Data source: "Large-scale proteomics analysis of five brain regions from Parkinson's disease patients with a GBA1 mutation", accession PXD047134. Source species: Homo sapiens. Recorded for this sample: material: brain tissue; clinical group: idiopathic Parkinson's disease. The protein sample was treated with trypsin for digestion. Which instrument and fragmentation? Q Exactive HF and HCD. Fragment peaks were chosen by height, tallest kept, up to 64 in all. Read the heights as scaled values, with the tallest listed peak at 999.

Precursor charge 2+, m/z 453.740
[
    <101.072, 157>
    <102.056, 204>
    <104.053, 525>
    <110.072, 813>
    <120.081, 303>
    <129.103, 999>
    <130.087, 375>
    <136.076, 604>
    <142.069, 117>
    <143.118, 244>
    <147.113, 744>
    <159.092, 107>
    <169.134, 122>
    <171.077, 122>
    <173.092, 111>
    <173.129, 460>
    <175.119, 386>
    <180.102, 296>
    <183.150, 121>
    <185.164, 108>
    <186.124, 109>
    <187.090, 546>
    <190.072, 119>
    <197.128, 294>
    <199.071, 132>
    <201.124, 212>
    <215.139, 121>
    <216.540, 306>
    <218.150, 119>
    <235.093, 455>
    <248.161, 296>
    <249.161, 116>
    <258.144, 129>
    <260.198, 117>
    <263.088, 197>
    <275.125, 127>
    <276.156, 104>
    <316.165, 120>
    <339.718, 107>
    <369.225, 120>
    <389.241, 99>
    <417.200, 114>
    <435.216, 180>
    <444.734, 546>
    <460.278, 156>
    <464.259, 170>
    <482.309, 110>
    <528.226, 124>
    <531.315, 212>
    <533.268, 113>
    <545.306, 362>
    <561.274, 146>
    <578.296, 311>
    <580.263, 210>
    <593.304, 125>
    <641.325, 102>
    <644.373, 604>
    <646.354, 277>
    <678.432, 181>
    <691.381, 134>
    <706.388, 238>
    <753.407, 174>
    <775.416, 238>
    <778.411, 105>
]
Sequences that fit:
#1 QSLNCLTK (prob. 99%)
Modified residues: none
Elemental formula: C37H67N11O13S
Calculated mass: 905.4641 Da
Explained intensity: 27%
Bond coverage: 6 of 7
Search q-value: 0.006
From protein: Glutathione S-transferase LANCL1 (LANCL1, O43813)
Location: 94-101
Organism: Homo sapiens
Assigned peaks:
[
    <101.072, 157> a1
    <102.056, 204> ?
    <104.053, 525> ?
    <110.072, 813> ?
    <120.081, 303> ?
    <129.103, 999> y1-H2O
    <130.087, 375> y1-NH3
    <136.076, 604> ?
    <142.069, 117> ?
    <143.118, 244> ?
    <147.113, 744> y1
    <159.092, 107> ?
    <169.134, 122> ?
    <171.077, 122> ?
    <173.092, 111> ?
    <173.129, 460> ?
    <175.119, 386> ?
    <180.102, 296> ?
    <183.150, 121> ?
    <185.164, 108> ?
    <186.124, 109> ?
    <187.090, 546> ?
    <190.072, 119> ?
    <197.128, 294> ?
    <199.071, 132> b2-NH3
    <201.124, 212> ?
    <215.139, 121> ?
    <216.540, 306> ?
    <218.150, 119> ?
    <235.093, 455> ?
    <248.161, 296> y2
    <249.161, 116> ?
    <258.144, 129> ?
    <260.198, 117> ?
    <263.088, 197> ?
    <275.125, 127> ?
    <276.156, 104> ?
    <316.165, 120> ?
    <339.718, 107> ?
    <369.225, 120> ?
    <389.241, 99> ?
    <417.200, 114> ?
    <435.216, 180> ?
    <444.734, 546> parent-H2O(2+)
    <460.278, 156> ?
    <464.259, 170> y4
    <482.309, 110> ?
    <528.226, 124> b5-H2O
    <531.315, 212> ?
    <533.268, 113> ?
    <545.306, 362> ?
    <561.274, 146> y5-NH3
    <578.296, 311> y5
    <580.263, 210> ?
    <593.304, 125> ?
    <641.325, 102> ?
    <644.373, 604> ?
    <646.354, 277> ?
    <678.432, 181> ?
    <691.381, 134> y6
    <706.388, 238> ?
    <753.407, 174> ?
    <775.416, 238> ?
    <778.411, 105> y7
]